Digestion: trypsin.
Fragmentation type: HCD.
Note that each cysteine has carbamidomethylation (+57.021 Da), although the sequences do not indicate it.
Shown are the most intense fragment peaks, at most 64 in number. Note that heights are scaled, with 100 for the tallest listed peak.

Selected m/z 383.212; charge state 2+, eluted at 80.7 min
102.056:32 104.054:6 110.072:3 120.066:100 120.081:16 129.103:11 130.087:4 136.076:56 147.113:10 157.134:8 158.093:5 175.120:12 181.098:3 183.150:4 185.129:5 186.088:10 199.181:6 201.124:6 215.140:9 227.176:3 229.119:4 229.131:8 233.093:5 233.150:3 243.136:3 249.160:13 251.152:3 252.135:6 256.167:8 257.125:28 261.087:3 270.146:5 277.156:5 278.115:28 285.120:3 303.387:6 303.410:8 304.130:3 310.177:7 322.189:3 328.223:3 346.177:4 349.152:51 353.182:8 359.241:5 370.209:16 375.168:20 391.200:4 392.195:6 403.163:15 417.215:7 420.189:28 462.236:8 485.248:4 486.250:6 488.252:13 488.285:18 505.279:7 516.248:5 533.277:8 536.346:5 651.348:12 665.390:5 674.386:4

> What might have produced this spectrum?
YNAALIT (confidence 0.95)

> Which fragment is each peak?
| m/z | ion |
|---|---|
| 102.056 | y1-H2O |
| 120.066 | y1 |
| 136.076 | imm. Y |
| 157.134 | AL-CO internal |
| 158.093 | NA-CO internal |
| 185.129 | AL internal |
| 186.088 | NA internal |
| 199.181 | LI-CO internal |
| 215.140 | y2-H2O |
| 227.176 | LI internal |
| 233.150 | y2 |
| 256.167 | AAL internal |
| 257.125 | NAA internal |
| 261.087 | b2-NH3 |
| 278.115 | b2 |
| 328.223 | y3-H2O |
| 349.152 | b3 |
| 370.209 | NAAL internal |
| 392.195 | a4 |
| 403.163 | b4-NH3 |
| 420.189 | b4 |
| 505.279 | a5 |
| 516.248 | b5-NH3 |
| 533.277 | b5 |